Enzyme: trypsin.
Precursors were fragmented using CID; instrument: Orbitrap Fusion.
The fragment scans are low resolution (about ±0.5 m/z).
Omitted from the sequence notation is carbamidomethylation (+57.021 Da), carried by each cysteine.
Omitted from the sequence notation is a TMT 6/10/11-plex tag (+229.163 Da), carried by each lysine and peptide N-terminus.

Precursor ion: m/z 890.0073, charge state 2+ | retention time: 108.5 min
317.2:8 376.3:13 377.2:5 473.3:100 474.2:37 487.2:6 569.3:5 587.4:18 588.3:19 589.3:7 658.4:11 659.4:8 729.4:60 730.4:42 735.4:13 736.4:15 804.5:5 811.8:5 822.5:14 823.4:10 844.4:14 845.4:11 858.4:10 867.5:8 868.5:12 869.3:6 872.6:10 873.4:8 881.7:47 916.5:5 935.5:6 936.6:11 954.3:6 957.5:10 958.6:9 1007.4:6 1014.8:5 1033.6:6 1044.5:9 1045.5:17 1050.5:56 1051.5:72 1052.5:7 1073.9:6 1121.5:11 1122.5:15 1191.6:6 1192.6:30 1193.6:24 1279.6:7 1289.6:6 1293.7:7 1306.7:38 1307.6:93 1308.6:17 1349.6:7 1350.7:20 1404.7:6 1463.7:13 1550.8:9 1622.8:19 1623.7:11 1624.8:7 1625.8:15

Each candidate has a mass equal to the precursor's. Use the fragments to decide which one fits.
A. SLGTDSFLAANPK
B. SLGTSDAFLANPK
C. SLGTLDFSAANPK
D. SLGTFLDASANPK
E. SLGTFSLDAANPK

E
Count the b and y ions that match: 14 for A, 12 for B, 14 for C, 14 for D and 20 for E.

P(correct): 99%
Annotation:
mz,ion
317.2,b1
376.3,y1
473.3,y2
474.2,y2 13C
487.2,b3
569.3,y3-H2O
587.4,y3
588.3,b4
589.3,b4 13C
658.4,y4
729.4,y5
735.4,b5
804.5,b6-H2O
822.5,b6
844.4,y6
935.5,b7
957.5,y7
1033.6,b8-NH3
1044.5,y8
1050.5,b8
1121.5,b9
1191.6,y9
1192.6,b10
1193.6,b10 13C
1289.6,b11-NH3
1306.7,b11
1349.6,y11